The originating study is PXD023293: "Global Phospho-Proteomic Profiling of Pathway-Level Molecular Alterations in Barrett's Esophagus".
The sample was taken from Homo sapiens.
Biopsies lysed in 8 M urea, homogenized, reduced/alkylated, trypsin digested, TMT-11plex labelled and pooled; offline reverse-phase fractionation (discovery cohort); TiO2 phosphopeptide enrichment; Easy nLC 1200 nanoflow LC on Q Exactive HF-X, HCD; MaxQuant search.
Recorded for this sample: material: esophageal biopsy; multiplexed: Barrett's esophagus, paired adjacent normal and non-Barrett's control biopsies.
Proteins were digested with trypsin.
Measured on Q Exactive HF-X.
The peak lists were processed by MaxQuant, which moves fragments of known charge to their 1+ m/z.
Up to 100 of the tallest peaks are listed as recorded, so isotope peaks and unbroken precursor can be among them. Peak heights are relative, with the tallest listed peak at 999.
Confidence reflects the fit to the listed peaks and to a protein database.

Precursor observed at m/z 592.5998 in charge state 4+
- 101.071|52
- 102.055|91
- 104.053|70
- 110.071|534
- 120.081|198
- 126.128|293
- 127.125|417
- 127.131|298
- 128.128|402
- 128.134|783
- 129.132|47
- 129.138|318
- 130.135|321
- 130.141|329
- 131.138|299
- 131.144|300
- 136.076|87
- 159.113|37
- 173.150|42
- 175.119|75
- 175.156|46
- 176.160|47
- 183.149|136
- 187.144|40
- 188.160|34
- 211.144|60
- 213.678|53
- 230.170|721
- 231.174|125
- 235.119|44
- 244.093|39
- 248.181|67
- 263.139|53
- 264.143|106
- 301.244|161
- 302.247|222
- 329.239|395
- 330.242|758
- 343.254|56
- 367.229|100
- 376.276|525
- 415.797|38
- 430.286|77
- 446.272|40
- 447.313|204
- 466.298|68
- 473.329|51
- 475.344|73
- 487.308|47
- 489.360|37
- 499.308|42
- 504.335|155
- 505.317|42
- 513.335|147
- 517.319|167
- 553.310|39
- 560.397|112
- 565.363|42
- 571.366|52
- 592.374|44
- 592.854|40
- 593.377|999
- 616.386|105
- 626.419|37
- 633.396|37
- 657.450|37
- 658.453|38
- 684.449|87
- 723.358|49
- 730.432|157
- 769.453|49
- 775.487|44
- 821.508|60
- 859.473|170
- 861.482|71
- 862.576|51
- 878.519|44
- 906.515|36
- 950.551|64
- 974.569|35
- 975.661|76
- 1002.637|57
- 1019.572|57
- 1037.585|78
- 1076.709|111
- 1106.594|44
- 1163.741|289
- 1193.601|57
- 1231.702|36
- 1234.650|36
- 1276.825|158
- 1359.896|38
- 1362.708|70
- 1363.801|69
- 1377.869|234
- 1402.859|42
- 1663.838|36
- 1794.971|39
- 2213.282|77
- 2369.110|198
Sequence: (+229.16)-SLSVNEMTLSTLK(+229.16)EK(+229.16) (98%)
Modified residues: a TMT 6/10/11-plex tag on the N-terminus, a TMT 6/10/11-plex tag on K13 and a TMT 6/10/11-plex tag on K15; Formula: C95[13C]12H186N21[15N]3O32S; Theoretical neutral mass: 2366.3699 Da; Error: +0.1 ppm; Explained intensity: 50%; Bonds covered: 13 of 14; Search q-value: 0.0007; Protein match: Dihydropyrimidine dehydrogenase [NADP(+)] (DPYD, Q12882); Protein positions: 260-274
Annotated peaks: 376.276 is y_1, 505.317 is y_2, 862.576 is y_3, 975.661 is y_4, 1076.709 is y_5, 1163.741 is y_6, 1276.825 is y_7, 1377.869 is y_8, 430.286 is b_2, 517.319 is b_3, 616.386 is b_4, 730.432 is b_5, 859.473 is b_6, 487.308 is y_2-H2O, 499.308 is b_3-H2O, 102.055 is E immonium, 104.053 is M immonium, 230.170 is cleaved tag, 126.128 is reporter, 127.125 is reporter, 127.131 is reporter, 128.128 is reporter, 128.134 is reporter, 129.132 is reporter, 129.138 is reporter, 130.135 is reporter, 130.141 is reporter, 131.138 is reporter, 131.144 is reporter, 231.174 is cleaved tag+i